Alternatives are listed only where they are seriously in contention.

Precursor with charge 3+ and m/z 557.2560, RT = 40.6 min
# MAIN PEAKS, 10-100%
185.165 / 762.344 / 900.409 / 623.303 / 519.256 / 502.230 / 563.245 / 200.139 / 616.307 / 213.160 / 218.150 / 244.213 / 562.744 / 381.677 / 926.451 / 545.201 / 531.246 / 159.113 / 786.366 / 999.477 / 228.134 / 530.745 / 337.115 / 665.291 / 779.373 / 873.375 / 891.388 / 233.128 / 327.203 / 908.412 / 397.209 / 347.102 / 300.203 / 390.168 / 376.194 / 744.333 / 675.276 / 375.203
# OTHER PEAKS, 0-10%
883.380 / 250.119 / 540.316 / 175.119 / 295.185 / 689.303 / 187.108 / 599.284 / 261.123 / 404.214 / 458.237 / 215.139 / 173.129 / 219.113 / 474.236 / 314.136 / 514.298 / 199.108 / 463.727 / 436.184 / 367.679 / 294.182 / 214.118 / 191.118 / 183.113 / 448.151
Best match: KFENPYEPTC(cam)ADAK
Confidence: 0.99
PTMs: carbamidomethylation on C10 | Elemental formula: C73H108N18O25S | Calculated monoisotopic mass: 1668.7454 Da | Error: +0.5 ppm | Intensity explained: 38% | Bonds covered: 7 of 13 | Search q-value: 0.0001 | Protein: Uncharacterized protein (EHI_164800, C4M1X3) | Measured neutral mass: 1668.746 Da | Order not fixed by the main ion series: K1-N4, T9-C10, A11-D12, A13-K14
Matched peaks:
mz,ion
200.139,y2-H2O
218.150,y2
347.102,int(C(cam)AD)
381.677,y7 2+
390.168,int(PYE)
404.214,y4
448.151,int(TC(cam)AD)
502.230,b4-NH3
519.256,b4
545.201,int(PTC(cam)AD)
599.284,b5-NH3
616.307,b5
665.291,y6
744.333,y7-H2O
762.344,y7
779.373,b6
873.375,y8-H2O
891.388,y8
908.412,b7
Looks chimeric with: IVNYPESYK/2 at m/z 556.79, with b2 213.160, b3 327.203, y3 397.209, y5 623.303, y6 786.366, y7 900.409, y8 999.477

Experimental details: Source species: Entamoeba histolytica HM-1:IMSS. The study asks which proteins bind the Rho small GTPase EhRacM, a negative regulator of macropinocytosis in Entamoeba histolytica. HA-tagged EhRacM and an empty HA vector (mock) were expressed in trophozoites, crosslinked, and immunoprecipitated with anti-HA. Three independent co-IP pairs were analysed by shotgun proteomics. Digestion protease: trypsin. Spectra were acquired on Orbitrap Fusion Lumos.